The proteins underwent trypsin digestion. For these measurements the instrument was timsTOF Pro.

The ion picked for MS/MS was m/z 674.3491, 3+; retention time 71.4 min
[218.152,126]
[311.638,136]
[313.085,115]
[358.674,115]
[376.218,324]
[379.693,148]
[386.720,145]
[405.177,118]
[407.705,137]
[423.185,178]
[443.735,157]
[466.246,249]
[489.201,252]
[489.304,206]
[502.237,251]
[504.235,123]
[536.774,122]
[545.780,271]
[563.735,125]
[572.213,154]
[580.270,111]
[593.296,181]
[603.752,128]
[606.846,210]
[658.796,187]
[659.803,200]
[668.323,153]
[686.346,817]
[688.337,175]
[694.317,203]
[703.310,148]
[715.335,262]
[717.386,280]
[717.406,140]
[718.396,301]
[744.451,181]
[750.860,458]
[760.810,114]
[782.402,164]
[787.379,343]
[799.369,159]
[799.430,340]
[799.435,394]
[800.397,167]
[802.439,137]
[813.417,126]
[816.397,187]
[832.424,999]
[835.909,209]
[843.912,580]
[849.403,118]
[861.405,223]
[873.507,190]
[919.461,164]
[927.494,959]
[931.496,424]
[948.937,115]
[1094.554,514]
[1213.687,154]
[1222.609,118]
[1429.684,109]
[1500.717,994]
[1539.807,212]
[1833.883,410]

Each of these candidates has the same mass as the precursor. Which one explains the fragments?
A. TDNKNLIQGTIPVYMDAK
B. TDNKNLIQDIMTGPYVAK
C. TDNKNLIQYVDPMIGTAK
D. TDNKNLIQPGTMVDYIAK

Answer: C
A count of matched b and y ions gives 6 for A, 6 for B, 13 for C and 6 for D.

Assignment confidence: confident
Fragment ions: y2 at 218.152 | y4 at 376.218 | y5 at 489.304 | y7 at 717.406 | y8 at 832.424 | y9 at 931.496 | y9++ at 466.246 | y10 at 1094.554 | y11 at 1222.609 | b6 at 686.346 | b7 at 799.430 | b8 at 927.494 | b9++ at 545.780 | y8-H2O++ at 407.705 | b6-H2O at 668.323 | b7-NH3 at 782.402 | b9-H2O++ at 536.774